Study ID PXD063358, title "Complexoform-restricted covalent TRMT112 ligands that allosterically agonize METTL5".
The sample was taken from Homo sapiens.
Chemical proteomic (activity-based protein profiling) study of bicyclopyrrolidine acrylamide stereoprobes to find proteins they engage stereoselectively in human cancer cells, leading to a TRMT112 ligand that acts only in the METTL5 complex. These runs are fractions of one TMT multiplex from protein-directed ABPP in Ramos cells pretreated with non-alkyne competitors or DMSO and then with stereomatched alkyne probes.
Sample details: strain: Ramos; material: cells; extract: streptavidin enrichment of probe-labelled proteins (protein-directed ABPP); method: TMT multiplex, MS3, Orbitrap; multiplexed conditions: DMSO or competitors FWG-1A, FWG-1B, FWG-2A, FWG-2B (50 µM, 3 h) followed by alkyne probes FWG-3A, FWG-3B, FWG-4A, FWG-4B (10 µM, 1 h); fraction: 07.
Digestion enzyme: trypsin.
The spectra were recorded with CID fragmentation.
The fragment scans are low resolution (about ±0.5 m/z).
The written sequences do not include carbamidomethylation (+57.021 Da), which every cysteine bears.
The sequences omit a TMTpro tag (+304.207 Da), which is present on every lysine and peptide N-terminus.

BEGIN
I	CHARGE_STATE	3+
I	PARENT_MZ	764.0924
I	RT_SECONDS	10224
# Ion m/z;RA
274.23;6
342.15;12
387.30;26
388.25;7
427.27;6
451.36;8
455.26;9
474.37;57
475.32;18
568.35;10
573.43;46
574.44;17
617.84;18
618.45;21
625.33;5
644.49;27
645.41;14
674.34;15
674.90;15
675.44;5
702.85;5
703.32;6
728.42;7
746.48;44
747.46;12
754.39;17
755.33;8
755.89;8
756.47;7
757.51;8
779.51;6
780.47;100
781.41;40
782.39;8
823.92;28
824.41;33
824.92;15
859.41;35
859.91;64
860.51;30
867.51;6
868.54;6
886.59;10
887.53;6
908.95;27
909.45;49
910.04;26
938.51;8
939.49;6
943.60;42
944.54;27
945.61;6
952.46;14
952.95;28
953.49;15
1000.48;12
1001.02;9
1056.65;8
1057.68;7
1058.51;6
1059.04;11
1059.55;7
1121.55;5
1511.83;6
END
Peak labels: 274.23 [y2]; 387.30 [y3]; 388.25 [y3+i]; 474.37 [y4]; 475.32 [y4+i]; 573.43 [y5]; 574.44 [y5+i]; 617.84 [b8(2+)]; 644.49 [y6]; 645.41 [y6+i]; 674.34 [b9(2+)]; 702.85 [b10(2+)]; 755.89 [y14(2+)]; 757.51 [y7]; 780.47 [b4]; 781.41 [b4+i]; 824.41 [b12(2+)]; 859.91 [b13(2+)]; 868.54 [y8-H2O]; 886.59 [y8]; 887.53 [y8+i]; 909.45 [b14(2+)]; 943.60 [y9]; 944.54 [y9+i]; 952.95 [b15(2+)]; 1056.65 [y10]; 1059.04 [b17(2+)]; 1121.55 [b7]
Match: NM[+15.9949]TIPEDILGEIAVSIVR, very high
Mods: oxidation on M2; Elemental formula: C94[13C]7H173N23[15N]2O32S; Theoretical neutral mass: 2289.2575 Da; Mass error: -0.9 ppm; Bonds covered: 12 of 17; Residues the ladder does not order: N1-I4, P5-D7